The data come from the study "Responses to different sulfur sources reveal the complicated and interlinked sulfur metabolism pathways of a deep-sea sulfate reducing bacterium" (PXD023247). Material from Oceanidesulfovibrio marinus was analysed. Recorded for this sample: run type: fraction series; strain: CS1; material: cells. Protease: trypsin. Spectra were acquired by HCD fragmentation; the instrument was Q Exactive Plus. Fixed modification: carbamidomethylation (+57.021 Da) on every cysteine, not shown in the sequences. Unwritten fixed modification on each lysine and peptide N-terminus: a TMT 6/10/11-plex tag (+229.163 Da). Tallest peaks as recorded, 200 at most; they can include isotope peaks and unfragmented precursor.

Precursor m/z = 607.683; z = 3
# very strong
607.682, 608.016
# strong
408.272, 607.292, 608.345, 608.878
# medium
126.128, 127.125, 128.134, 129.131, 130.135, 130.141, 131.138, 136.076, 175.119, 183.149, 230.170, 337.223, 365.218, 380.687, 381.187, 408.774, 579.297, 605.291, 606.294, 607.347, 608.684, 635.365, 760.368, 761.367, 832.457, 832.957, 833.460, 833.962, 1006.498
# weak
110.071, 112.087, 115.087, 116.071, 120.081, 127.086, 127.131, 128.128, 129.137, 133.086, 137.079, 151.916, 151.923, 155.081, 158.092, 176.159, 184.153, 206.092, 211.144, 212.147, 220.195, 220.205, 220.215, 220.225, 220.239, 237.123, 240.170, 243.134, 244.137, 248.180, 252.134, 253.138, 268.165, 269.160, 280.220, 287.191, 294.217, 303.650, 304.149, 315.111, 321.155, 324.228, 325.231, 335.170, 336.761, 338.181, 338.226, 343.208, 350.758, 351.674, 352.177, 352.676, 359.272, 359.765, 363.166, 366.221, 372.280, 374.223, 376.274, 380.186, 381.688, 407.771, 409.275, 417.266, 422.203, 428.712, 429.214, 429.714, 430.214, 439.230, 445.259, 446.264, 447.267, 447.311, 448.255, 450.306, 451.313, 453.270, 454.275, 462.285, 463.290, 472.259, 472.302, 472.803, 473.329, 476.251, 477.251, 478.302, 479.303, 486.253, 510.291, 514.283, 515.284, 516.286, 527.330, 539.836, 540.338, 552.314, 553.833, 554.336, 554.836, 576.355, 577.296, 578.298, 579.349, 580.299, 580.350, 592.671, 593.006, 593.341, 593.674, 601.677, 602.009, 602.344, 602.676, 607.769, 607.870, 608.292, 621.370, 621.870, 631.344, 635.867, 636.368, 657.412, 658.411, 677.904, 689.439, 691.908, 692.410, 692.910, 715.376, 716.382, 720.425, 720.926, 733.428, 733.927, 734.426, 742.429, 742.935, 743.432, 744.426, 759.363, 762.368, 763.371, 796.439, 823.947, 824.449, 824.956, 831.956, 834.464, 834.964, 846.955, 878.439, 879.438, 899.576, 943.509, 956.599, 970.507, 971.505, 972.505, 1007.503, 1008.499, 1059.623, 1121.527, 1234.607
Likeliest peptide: KLDQYYLTYR (prob. 0.99)
Modifications: only the fixed ones
Formula: C80[13C]8H135N17[15N]2O22
Matched intensity: 54%
Cleavages seen: 9 of 9
Measured neutral mass: 1820.027 Da
Order taken from the database: none
Ion assignments: y1 +R at 175.119, y2 +Y at 338.181, y3 +T at 439.230, y4 +L at 552.314, y5 +Y at 715.376, y6 +Y at 878.439, y7 +Q at 1006.498, y8 +D at 1121.527, y9 +L at 1234.607, b1^2+ +K at 294.217, b2^2+ +L at 350.758, b3^2+ +D at 408.272, b4^2+ +Q at 472.302, b5^2+ +Y at 553.833, b6^2+ +Y at 635.365, b7^2+ +L at 691.908, b8^2+ +T at 742.429, y1-NH3 at 158.092, y2-NH3 at 321.155, y3-NH3 at 422.203, b8-H2O^2+ at 733.428, precursor-H2O^3+ at 601.677, precursor-NH3^3+ at 602.009, precursor^3+ at 607.682, imm(R-NH3) at 112.087, imm(Y) at 136.076, whole tag at 230.170, tag reporter at 126.128, tag reporter at 127.125, tag reporter at 127.131, tag reporter at 128.128, tag reporter at 128.134, tag reporter at 129.131, tag reporter at 129.137, tag reporter at 130.135, tag reporter at 130.141, tag reporter at 131.138, imm(Y) isotope at 137.079, b3^2+ isotope at 408.774, b3^2+ 2nd isotope at 409.275, b4^2+ isotope at 472.803, b5^2+ isotope at 554.336, b5^2+ 2nd isotope at 554.836, precursor-NH3^3+ isotope at 602.344, precursor-NH3^3+ 2nd isotope at 602.676, precursor^3+ isotope at 608.016, precursor^3+ 2nd isotope at 608.345, precursor^3+ 3rd isotope at 608.684, b6^2+ isotope at 635.867, b6^2+ 2nd isotope at 636.368, b7^2+ isotope at 692.410, b7^2+ 2nd isotope at 692.910, y5 isotope at 716.382, b8-H2O^2+ isotope at 733.927, b8-H2O^2+ 2nd isotope at 734.426, b8^2+ isotope at 742.935, b8^2+ 2nd isotope at 743.432, y6 isotope at 879.438, y7 isotope at 1007.503, y7 2nd isotope at 1008.499